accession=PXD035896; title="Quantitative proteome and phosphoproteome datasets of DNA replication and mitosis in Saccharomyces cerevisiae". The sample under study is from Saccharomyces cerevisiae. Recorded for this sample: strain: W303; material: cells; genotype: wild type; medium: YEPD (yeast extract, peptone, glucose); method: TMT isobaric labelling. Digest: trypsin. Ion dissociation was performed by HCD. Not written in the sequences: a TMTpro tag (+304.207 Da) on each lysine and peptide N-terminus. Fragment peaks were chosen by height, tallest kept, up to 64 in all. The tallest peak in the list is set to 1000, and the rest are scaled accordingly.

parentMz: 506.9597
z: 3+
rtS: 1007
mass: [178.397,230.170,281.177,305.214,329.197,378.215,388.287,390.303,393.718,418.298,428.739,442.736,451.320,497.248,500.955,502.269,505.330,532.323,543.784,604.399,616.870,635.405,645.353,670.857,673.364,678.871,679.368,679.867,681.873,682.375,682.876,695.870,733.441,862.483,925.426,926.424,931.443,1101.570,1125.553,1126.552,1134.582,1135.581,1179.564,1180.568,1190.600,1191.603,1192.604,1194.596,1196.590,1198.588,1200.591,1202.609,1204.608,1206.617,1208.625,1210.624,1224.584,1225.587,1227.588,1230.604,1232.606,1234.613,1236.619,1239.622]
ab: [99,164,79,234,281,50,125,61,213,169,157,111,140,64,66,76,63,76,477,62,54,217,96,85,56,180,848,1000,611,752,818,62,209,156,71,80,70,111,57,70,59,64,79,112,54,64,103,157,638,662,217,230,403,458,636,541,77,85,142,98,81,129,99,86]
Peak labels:
305.214 → tag ion
390.303 → a1
393.718 → y4^2
418.298 → b1
451.320 → y1
500.955 → precursor-H2O^3
505.330 → b2
604.399 → b3
635.405 → y3
733.441 → b4
1101.570 → y7
First choice: ISVEEPSK with a sodium ion in place of a proton (+21.982 Da); the site is not settled
P(correct): 0.40
Not ruled out: n/a